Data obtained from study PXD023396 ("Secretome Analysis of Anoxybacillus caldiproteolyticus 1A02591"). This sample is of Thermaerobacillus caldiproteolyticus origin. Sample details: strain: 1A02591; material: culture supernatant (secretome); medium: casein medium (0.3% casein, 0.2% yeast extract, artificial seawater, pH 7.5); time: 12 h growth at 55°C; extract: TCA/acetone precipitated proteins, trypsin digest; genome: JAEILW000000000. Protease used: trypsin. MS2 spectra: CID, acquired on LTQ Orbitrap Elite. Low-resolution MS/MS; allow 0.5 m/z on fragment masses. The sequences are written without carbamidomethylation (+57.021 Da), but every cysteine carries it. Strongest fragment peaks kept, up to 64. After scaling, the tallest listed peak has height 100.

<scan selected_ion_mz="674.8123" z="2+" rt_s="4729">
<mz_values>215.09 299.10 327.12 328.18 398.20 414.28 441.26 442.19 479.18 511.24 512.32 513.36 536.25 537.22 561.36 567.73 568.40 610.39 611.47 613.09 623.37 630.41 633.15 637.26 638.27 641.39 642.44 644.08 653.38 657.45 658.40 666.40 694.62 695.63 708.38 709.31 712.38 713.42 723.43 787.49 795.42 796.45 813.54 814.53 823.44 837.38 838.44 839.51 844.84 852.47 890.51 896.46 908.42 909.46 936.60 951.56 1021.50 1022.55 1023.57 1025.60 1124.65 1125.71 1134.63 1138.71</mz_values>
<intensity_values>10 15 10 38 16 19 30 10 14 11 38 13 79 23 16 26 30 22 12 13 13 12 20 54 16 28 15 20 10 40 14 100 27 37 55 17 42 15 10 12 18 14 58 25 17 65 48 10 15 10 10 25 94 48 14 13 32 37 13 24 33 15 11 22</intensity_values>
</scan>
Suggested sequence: DVLLAEATGCHY
Estimated confidence: 99%
Mods: only the fixed ones
Theoretical neutral mass: 1347.6129 Da
Mass error: -2.1 ppm
Matched intensity: 53%
Bond coverage: 8 of 11
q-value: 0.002
Annotated peaks: 215.09: b2 | 328.18: b3 | 441.26: b4 | 442.19: b4 iso1 | 479.18: y3 | 511.24: y9^2 | 512.32: b5 | 513.36: b5 iso1 | 536.25: y4 | 537.22: y4 iso1 | 623.37: b6-H2O | 637.26: y5 | 638.27: y5 iso1 | 641.39: b6 | 642.44: b6 iso1 | 708.38: y6 | 709.31: y6 iso1 | 712.38: b7 | 713.42: b7 iso1 | 795.42: b8-H2O | 813.54: b8 | 814.53: b8 iso1 | 837.38: y7 | 852.47: b9-H2O | 908.42: y8 | 909.46: y8 iso1 | 1021.50: y9 | 1134.63: y10